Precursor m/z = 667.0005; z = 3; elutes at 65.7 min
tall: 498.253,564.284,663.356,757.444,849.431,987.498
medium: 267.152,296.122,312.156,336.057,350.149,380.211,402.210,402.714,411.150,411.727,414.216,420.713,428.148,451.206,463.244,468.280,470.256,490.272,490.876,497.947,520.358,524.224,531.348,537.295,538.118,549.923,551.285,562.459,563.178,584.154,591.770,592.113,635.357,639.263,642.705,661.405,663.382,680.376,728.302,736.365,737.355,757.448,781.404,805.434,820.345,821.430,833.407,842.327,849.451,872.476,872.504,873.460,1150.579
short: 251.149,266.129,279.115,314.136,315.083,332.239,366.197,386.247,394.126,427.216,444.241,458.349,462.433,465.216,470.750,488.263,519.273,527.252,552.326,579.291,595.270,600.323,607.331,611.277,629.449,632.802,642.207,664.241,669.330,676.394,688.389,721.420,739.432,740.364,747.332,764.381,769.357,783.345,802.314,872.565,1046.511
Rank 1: GQIHQVWYDDPESIALK
Chance of being right: 90%
Chemical formula: C91H135N23O28
Theoretical neutral mass: 1997.9847 Da
Precursor error: -2.5 ppm
Matched intensity: 46%
Peak annotations: {"int PES-H2O": 296.122, "int PES": 314.136, "int YDD": 394.126, "int QVW": 414.216, "int PESI": 427.216, "int PESIA": 498.253, "y5": 531.348, "b5": 564.284, "a6": 635.357, "b6": 663.356, "y7-H2O": 739.432, "y7": 757.444, "b7": 849.431, "y8": 872.476, "y9": 987.498, "y10": 1150.579}

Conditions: Proteins were proteolysed with trypsin. MS used: timsTOF Pro.